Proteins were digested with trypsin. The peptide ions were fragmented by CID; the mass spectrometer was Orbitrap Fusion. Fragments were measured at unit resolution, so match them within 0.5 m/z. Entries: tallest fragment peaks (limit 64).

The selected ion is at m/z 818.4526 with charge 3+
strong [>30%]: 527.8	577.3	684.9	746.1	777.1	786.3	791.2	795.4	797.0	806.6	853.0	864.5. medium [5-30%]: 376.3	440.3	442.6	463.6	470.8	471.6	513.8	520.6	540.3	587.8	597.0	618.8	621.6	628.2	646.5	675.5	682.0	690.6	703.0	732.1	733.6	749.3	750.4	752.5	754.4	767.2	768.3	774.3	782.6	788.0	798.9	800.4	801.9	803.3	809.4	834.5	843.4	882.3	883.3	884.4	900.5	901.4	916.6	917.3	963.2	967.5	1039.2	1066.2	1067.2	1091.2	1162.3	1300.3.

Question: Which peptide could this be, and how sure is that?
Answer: (+229.16)-RQSYDISIVAQVDQTGSK(+229.16)
Estimated confidence: very high, 99%

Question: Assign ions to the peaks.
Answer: 376.3 (y1), 463.6 (y2), 520.6 (y3), 621.6 (y4), 749.3 (y5), 864.5 (y6), 788.0 (y13++), 440.3 (b5++), 540.3 (b7++), 597.0 (b8++), 646.5 (b9++), 682.0 (b10++), 746.1 (b11++), 795.4 (b12++), 853.0 (b13++), 917.3 (b14++), 967.5 (b15++), 750.4 (y5 isotope)